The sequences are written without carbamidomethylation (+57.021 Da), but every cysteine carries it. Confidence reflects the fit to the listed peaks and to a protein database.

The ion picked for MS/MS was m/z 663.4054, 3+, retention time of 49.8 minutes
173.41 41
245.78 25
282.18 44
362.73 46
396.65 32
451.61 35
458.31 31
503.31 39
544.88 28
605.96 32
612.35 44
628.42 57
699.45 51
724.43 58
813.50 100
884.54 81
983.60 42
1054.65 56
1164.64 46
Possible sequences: {"QAAINLLPLAVANAAVLAVR": "fairly high"}
Modified residues: none
Chemical formula: C90H158N26O24
Precursor error: +0.1 ppm
Explained intensity: 59%
Bond coverage: 8 of 19
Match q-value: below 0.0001
Source protein: biotin--[biotin carboxyl-carrier protein] ligase (birA, A0A0D8FXV8)
Location: 71-90
Residues whose order the peaks leave open: Q1-L7, P8-L9, A15-V16, L17-R20
Peak annotations:
  282.18 int PLA
  458.31 y4
  628.42 y6
  699.45 y7
  724.43 b7
  813.50 y8
  884.54 y9
  983.60 y10
  1054.65 y11

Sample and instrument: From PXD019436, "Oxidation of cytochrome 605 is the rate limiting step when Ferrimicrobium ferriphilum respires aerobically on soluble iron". Organism: Ferrimicrobium acidiphilum DSM 19497. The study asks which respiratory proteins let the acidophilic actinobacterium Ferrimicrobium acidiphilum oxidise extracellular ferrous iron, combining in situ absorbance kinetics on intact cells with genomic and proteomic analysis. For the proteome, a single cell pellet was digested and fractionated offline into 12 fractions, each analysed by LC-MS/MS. Cells lysed in 1% SDS with sonication, reduced with TCEP, alkylated with iodoacetamide, chloroform-methanol precipitated, trypsin digested, SepPak cleaned, basic reverse phase fractionated into 12 fractions; nano C18 LC on Orbitrap Fusion, DDA HCD. Sample details: strain: DSM 19497; material: cells. The digest was prepared with trypsin. Instrument used: Orbitrap Fusion. Fragmentation used: HCD.